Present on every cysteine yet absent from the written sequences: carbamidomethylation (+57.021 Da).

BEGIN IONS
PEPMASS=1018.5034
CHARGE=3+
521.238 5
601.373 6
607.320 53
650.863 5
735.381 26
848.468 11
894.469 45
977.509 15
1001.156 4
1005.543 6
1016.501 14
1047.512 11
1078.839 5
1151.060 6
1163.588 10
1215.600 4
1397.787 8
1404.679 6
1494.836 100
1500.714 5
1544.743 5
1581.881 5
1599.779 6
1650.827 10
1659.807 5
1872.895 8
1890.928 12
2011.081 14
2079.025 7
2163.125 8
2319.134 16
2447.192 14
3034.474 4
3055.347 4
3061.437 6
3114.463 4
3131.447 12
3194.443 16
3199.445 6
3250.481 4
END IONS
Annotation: no ion series assigned
First choice: no confident match

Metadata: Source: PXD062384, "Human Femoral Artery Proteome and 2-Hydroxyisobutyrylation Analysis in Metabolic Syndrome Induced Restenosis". The sample derives from Homo sapiens. The digest was prepared with trypsin. The instrument in this experiment was timsTOF Pro. Note that fragments of known charge are reported as if singly charged.